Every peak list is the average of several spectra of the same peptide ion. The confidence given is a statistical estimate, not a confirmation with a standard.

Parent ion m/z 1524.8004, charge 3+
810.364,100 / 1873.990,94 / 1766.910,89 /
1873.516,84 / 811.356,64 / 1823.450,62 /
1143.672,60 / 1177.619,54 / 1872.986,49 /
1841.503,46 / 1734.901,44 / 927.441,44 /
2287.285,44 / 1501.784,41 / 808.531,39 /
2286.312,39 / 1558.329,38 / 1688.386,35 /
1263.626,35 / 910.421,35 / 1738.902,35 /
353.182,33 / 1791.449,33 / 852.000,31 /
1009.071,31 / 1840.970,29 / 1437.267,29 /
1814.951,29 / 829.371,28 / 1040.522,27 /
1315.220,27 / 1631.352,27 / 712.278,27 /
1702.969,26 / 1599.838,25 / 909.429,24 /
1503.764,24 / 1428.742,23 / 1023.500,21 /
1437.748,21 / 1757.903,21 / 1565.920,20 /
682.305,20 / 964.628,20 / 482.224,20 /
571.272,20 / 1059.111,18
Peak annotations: y7 = 808.531, y8 +R = 964.628, y14 = 1565.920, y15 +H = 1702.969, y15^2+ = 852.000, y19^2+ = 1009.071, y22 +GLV = 2286.312, y22^2+ = 1143.672, y25^2+ +EVD = 1315.220, y30^2+ = 1631.352, y33^2+ +GTL = 1766.910, y34^2+ +L = 1823.450, y35^2+ +V = 1872.986, b8 = 927.441, b9 +L = 1040.522, y33-H2O^2+ = 1757.903, y34-CH4SO^2+ = 1791.449, y34-NH3^2+ = 1814.951, b3-H2O = 353.182, b4-H2O = 482.224, b6-NH3 = 712.278, b7-H2O = 810.364, b7-NH3 = 811.356, b8-H2O = 909.429, b8-NH3 = 910.421, b9-NH3 = 1023.500, y35^2+ 13C = 1873.516, y35^2+ 13C2 = 1873.990, y22 13C = 2287.285
Putative peptide: EQLEDNVVLGTLM[Oxidation]LEQDEVDGLVSGAVHTTANTIRPPLQLIK
Confidence in the match: 0.90
Monoisotopic mass: 4571.3793 Da; Cleavages seen: 11 of 41; Order taken from the database: E1-V7, G10-L12, M13-D17, E18-D20, G21-V23, S24-V27, T29-I34, P36-K42

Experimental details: The sample material stems from Escherichia coli. Frag. method: HCD.